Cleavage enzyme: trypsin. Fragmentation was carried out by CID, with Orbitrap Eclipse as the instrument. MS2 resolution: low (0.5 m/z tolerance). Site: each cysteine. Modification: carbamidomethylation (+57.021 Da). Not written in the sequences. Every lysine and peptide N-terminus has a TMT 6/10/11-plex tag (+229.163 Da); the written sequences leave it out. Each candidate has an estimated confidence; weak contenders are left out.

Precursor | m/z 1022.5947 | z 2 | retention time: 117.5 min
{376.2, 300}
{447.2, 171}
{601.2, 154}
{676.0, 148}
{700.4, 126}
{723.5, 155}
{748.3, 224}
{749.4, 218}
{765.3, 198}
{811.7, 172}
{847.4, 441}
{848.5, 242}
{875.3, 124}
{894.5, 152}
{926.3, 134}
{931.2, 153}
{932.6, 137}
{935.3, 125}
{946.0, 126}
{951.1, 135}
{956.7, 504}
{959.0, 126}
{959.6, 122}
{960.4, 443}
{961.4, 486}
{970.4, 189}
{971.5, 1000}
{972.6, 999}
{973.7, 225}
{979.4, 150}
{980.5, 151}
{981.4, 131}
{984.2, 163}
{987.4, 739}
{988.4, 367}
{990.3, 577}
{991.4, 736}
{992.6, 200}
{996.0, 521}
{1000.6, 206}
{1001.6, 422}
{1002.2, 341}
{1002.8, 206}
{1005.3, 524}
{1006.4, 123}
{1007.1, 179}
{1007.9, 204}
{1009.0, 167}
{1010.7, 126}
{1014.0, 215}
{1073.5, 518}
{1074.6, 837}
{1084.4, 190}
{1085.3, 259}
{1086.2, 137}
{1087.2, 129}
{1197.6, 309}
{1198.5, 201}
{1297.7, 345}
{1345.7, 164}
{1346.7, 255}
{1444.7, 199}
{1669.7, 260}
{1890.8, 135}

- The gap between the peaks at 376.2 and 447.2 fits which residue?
  The step is 71.0; alanine (A) has residue mass 71.0 and matches it.

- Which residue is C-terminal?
  Residue: lysine (K).

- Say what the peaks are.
    376.2 y1+
  447.2 y2+
  971.5 y7+
  1197.6 y9+
  601.2 b3+
  748.3 b4+
  847.4 b5+
  960.4 b6+
  1073.5 b7+
  932.6 a6+
  848.5 b5+ isotope
  1198.5 y9+ isotope

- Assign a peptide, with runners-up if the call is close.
  NQEFVLLPANEIAK, probability 0.99

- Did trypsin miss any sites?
  None were missed.